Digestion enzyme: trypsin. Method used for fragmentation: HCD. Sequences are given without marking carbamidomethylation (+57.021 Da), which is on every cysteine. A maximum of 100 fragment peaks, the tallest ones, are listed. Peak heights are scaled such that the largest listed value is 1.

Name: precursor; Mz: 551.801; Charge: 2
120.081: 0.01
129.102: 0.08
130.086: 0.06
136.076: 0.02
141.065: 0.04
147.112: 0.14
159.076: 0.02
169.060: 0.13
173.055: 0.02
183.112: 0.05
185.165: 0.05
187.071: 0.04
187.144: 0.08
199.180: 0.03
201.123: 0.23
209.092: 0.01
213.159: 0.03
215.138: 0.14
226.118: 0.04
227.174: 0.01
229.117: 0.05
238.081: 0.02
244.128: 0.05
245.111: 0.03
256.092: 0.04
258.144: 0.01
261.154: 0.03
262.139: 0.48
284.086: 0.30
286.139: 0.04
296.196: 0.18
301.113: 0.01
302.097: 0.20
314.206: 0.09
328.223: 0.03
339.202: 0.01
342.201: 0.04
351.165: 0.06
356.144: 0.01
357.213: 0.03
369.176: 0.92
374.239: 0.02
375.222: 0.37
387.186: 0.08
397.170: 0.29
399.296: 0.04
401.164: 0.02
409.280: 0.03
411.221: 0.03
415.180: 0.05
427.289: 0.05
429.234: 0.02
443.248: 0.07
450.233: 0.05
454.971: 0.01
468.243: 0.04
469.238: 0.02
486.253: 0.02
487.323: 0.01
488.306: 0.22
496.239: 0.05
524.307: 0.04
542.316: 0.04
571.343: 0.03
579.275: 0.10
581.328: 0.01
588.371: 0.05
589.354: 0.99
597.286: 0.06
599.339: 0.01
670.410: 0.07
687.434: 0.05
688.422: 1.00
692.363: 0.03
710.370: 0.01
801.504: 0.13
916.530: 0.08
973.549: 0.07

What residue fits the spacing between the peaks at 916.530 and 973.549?
The peaks are 57.019 apart, matching glycine (G) with residue mass 57.021.

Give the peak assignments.
147.112 is y1 +K, 262.139 is y2 +N[Deamidated], 375.222 is y3 +I, 488.306 is y4 +L, 589.354 is y5 +T, 688.422 is y6 +V, 801.504 is y7 +I, 916.530 is y8 +D, 973.549 is y9 +G, 187.071 is b2 +EG, 302.097 is b3 +D, 415.180 is b4 +I, 129.102 is y1-H2O, 130.086 is y1-NH3, 244.128 is y2-H2O, 245.111 is y2-NH3, 357.213 is y3-H2O, 571.343 is y5-H2O, 670.410 is y6-H2O, 169.060 is b2-H2O, 284.086 is b3-H2O, 397.170 is b4-H2O, 496.239 is b5-H2O, 597.286 is b6-H2O, 710.370 is b7-H2O, 159.076 is a2, 387.186 is a4, 173.055 is GD internal, 183.112 is VT-H2O internal, 185.165 is IV-CO internal, 187.144 is TL-CO internal, 199.180 is LI-CO internal, 201.123 is VT internal, 213.159 is IV internal, 215.138 is TL internal, 227.174 is LI internal, 229.117 is DI internal, 286.139 is GDI internal, 296.196 is IVT-H2O internal, 314.206 is IVT internal, 328.223 is TLI internal, 342.201 is LIN[Deamidated] internal, 427.289 is IVTL internal, 429.234 is DIVT internal, 443.248 is TLIN[Deamidated] internal

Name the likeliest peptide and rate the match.
EGDIVTLIN[Deamidated]K
Estimated confidence: 0.99
Lower-ranked matches: -